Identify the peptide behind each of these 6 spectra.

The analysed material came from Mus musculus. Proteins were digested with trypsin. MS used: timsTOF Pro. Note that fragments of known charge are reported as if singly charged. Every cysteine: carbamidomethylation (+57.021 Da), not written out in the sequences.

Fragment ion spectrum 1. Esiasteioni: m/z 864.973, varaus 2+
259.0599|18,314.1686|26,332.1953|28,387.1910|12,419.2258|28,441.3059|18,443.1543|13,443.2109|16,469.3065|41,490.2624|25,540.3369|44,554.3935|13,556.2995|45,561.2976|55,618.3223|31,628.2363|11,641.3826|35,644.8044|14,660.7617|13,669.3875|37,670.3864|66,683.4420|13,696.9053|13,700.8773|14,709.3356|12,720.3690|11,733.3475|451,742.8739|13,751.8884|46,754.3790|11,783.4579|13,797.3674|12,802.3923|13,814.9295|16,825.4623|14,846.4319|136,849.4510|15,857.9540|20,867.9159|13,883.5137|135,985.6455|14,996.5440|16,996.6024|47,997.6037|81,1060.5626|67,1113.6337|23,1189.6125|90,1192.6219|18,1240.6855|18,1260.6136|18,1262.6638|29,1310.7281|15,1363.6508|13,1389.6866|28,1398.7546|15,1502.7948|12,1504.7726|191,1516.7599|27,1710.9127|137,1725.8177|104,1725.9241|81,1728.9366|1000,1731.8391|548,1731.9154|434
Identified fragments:
y3	332.1953
y4	419.2258
a4	441.3059
internal LEAE	443.2109
b4	469.3065
y5	490.2624
b5	540.3369
y6	561.2976
y7	618.3223
b6	669.3875
y8	733.3475
y14-H2O++	742.8739
y14++	751.8884
y9	846.4319
b7	883.5137
b8	996.6024
y10	1060.5626
y11	1189.6125
b12	1310.7281
y13	1389.6866
y14	1502.7948
precursor	1728.9366
Top candidate: IILEAEK(+86.04)IDGAASQGK
How sure: 90%
Could also be: -

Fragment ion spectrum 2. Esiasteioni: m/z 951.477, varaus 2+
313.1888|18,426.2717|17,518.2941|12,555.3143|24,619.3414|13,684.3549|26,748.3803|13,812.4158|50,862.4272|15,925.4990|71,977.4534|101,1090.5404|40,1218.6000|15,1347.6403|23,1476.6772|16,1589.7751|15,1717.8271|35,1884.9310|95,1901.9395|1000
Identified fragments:
b3	313.1888
b4	426.2717
y3	518.2941
b5	555.3143
y4	619.3414
b6	684.3549
y5	748.3803
b7	812.4158
y6	862.4272
b8	925.4990
y7	977.4534
y8	1090.5404
y9	1218.6000
y10	1347.6403
y11	1476.6772
y12	1589.7751
y13	1717.8271
precursor	1901.9395
Top candidate: IAQLEEQLDNETK(+86.04)ER
How sure: 90%
Could also be: -

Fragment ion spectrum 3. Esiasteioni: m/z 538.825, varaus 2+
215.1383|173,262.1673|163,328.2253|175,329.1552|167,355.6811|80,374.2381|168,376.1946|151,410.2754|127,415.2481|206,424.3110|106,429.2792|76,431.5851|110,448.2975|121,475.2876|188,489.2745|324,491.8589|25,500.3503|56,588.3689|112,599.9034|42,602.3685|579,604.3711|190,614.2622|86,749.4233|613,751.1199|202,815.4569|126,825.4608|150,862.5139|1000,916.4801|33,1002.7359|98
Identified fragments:
b2	215.1383
b3	328.2253
y3	376.1946
b4	475.2876
y4	489.2745
b5	588.3689
y5	602.3685
y6	749.4233
y7	862.5139
Top candidate: TILFLLSNR
How sure: 99%
Could also be: -

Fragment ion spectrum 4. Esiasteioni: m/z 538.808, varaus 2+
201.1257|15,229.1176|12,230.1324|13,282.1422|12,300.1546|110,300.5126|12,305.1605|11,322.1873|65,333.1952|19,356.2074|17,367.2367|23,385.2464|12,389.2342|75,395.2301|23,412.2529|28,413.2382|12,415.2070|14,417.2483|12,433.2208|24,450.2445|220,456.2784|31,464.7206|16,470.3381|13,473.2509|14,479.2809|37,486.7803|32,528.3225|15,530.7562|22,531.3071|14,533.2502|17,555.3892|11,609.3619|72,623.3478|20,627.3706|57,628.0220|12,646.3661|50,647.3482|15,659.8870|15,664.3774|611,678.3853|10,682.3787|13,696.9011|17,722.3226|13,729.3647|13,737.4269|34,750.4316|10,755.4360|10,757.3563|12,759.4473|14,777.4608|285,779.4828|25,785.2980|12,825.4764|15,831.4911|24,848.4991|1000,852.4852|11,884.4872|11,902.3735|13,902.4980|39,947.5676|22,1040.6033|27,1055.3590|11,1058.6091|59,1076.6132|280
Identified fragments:
a2	201.1257
b2	229.1176
b3-H2O	282.1422
b3	300.1546
y2-NH3	305.1605
y2	322.1873
a4	385.2464
y5++	389.2342
b4-H2O	395.2301
b4	413.2382
y3-NH3	433.2208
y3	450.2445
internal LK(+86.04)Q	456.2784
b5-H2O	609.3619
b5	627.3706
y4-H2O	646.3661
y4-NH3	647.3482
y4	664.3774
b6	755.4360
y5	777.4608
y6	848.4991
b7-H2O	884.4872
b7	902.4980
y7	947.5676
precursor	1076.6132
Top candidate: EVALK(+86.04)QFR
How sure: 90%
Could also be: -

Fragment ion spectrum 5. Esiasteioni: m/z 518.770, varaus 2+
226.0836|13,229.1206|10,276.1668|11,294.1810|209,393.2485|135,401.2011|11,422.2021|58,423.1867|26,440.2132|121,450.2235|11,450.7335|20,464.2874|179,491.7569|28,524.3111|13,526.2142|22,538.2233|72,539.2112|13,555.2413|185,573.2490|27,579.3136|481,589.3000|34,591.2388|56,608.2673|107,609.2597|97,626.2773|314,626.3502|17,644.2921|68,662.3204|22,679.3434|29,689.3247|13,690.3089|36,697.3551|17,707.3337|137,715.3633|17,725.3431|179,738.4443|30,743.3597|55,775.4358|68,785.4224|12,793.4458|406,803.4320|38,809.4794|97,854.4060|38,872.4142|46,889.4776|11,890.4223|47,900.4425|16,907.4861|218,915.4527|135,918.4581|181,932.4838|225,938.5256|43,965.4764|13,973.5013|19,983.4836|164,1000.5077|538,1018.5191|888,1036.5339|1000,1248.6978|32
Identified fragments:
b2-H2O	226.0836
y2	294.1810
y3	393.2485
internal K(+86.04)DA	401.2011
b3-H2O	440.2132
y4	464.2874
b4-H2O	555.2413
b4	573.2490
y5	579.3136
b5-H2O	626.2773
b5	644.2921
a6	715.3633
b6-H2O	725.3431
b6	743.3597
y6-H2O	775.4358
y6	793.4458
b7-H2O	872.4142
y7-H2O	889.4776
b7	890.4223
y7	907.4861
precursor	1036.5339
Top candidate: ENK(+86.04)DAVFK
How sure: 90%
Could also be: -

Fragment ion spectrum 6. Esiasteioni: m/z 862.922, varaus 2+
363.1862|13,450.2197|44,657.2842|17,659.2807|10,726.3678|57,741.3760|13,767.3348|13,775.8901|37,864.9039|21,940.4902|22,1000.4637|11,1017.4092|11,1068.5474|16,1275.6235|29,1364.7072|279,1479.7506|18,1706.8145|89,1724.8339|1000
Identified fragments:
y3	363.1862
y4	450.2197
b7	657.2842
y6	726.3678
b8-H2O	767.3348
y13++	775.8901
b11	1275.6235
y11	1364.7072
precursor	1724.8339
Top candidate: SSADPQAQK(+86.04)YISESK
How sure: 90%
Could also be: -